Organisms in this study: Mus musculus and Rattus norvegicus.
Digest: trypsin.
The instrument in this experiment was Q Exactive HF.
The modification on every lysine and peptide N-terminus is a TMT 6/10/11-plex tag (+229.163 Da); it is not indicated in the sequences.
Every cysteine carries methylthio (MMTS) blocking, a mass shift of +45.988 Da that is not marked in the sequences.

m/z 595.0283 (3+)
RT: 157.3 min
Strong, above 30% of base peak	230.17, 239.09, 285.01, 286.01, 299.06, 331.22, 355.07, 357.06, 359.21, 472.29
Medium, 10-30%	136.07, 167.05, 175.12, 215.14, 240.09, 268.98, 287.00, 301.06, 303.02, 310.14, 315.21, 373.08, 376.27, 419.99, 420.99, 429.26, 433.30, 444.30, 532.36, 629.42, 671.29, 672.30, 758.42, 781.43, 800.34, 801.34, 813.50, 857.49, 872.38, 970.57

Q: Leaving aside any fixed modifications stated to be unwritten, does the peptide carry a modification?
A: Nope.

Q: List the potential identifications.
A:
1. AQISEVLPSPVGK | very strong

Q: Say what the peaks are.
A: {"y1": 376.27, "y2": 433.30, "y3": 532.36, "y4": 629.42, "y4++": 315.21, "y6": 813.50, "b2": 429.26, "b5": 758.42, "b6": 857.49, "b7": 970.57, "intact tag": 230.17}